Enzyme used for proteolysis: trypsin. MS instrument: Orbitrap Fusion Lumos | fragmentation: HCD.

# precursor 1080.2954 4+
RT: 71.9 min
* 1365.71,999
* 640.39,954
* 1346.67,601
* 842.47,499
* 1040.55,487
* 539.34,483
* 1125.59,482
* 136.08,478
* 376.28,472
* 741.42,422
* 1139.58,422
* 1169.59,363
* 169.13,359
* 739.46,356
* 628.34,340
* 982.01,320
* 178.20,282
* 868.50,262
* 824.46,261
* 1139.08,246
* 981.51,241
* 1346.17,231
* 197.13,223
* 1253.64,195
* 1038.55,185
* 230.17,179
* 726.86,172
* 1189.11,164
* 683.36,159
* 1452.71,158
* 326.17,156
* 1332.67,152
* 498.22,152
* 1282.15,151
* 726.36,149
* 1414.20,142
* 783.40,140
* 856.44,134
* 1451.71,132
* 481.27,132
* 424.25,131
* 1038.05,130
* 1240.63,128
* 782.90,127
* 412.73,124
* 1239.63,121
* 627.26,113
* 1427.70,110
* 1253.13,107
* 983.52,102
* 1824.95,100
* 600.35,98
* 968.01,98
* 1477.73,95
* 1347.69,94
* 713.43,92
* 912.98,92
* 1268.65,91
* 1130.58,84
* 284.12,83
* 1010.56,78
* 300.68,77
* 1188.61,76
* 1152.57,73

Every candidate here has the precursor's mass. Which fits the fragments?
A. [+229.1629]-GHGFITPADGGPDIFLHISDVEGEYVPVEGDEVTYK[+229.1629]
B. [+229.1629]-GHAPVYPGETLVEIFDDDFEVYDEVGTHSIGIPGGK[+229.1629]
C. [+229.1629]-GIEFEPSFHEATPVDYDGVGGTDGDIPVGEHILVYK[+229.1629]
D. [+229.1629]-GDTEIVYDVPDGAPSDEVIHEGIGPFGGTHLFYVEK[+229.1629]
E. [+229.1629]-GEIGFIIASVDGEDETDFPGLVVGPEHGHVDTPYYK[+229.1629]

Answer: A, [+229.1629]-GHGFITPADGGPDIFLHISDVEGEYVPVEGDEVTYK[+229.1629].

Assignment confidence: confident, 99%
Peak identities: y10 (1365.71) | y3 (640.39) | b24^2+ 13C (1346.67) | b6 (842.47) | y7 (1040.55) | y2 (539.34) | b9 (1125.59) | immonium Y (136.08) | y1 (376.28) | b5 (741.42) | b20^2+ 13C (1139.58) | y8 (1169.59) | internal VP-CO (169.13) | y4 (739.46) | b4 (628.34) | b17^2+ 13C (982.01) | y5 (868.50) | b6-H2O (824.46) | b20^2+ (1139.08) | b17^2+ (981.51) | b24^2+ (1346.17) | internal VP (197.13) | b22^2+ 13C (1253.64) | b18^2+ 13C (1038.55) | intact tag (230.17) | b13^2+ 13C (726.86) | b21^2+ 13C (1189.11) | y10^2+ (683.36) | b13 13C (1452.71) | internal PDI (326.17) | internal PVEGD (498.22) | b13^2+ (726.36) | b14^2+ 13C (783.40) | b15^2+ (856.44) | b13 (1451.71) | b3 (481.27) | b2 (424.25) | b18^2+ (1038.05) | b11 13C (1240.63) | b14^2+ (782.90) | b6-H2O^2+ (412.73) | b11 (1239.63) | internal PVEGDE (627.26) | b25^2+ (1427.70) | b22^2+ (1253.13) | y6 (983.52) | b16 (1824.95) | a4 (600.35) | y10-H2O (1347.69) | a5 (713.43) | b16^2+ (912.98) | y9 (1268.65) | internal PAD (284.12) | b8 (1010.56) | b21^2+ (1188.61)